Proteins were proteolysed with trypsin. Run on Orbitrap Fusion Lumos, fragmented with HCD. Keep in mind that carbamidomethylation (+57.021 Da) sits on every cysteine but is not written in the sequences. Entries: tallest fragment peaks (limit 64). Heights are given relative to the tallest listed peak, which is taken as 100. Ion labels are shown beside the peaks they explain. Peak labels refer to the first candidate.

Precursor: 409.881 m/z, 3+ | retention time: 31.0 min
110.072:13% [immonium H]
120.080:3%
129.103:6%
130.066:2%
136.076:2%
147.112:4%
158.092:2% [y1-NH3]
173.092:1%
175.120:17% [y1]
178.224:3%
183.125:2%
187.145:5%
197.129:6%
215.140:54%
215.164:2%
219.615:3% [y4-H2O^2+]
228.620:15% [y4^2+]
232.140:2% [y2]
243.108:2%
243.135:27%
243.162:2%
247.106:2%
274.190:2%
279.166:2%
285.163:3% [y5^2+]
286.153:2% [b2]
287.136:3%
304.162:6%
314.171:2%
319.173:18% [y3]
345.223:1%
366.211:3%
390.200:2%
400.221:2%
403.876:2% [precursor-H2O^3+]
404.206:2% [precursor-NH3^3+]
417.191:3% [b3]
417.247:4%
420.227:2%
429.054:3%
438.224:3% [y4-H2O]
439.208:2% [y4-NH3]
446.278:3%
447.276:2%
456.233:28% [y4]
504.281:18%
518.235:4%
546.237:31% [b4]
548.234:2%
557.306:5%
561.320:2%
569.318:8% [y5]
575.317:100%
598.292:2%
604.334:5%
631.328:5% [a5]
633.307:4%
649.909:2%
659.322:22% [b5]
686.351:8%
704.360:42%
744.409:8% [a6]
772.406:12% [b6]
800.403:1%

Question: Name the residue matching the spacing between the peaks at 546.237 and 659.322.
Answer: Gap 113.085: leucine or isoleucine (L/I), residue mass 113.084.

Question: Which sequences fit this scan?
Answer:
- REMEILHSGR [very high, 99%]

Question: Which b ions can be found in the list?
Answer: b2, b3, b4, b5 and b6.

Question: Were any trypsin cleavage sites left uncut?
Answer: Missed sites: 1, after R1.

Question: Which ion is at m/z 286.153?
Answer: The peak at m/z 286.153 belongs to b2, i.e. the first 2 residues (RE), charge 1+.